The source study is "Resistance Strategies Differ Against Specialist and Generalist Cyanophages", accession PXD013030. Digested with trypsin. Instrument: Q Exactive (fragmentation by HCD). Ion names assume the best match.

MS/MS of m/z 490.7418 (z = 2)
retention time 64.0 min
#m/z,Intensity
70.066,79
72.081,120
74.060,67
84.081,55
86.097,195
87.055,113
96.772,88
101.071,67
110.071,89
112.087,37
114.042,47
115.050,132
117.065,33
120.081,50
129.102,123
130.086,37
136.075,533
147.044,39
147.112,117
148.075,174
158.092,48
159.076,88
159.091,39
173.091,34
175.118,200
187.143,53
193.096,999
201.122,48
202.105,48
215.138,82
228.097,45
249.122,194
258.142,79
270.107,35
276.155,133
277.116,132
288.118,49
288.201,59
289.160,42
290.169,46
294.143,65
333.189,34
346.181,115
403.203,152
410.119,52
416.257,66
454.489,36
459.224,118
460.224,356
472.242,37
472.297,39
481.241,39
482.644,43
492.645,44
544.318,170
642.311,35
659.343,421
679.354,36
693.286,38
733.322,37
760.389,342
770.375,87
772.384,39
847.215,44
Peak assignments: 175.118 (y1), 288.201 (y2), 416.257 (y3), 544.318 (y4), 659.343 (y5), 760.389 (y6), 693.286 (b5), 158.092 (y1-NH3), 642.311 (y5-NH3), 193.096 (a1), 294.143 (a2), 74.060 (imm(T)), 86.097 (imm(L/I)), 101.071 (imm(Q)), 112.087 (imm(R-NH3)), 136.075 (imm(Y))
Best match: (cam)-YTDQQLR
Confidence: highly likely
Runners-up: n/a
PTMs: carbamidomethylation on the N-terminus | Molecular formula: C41H65N13O15 | Calculated mass: 979.4723 Da | Bonds covered: 6 of 6 | Measured neutral mass: 979.469 Da | Order not fixed by the main ion series: none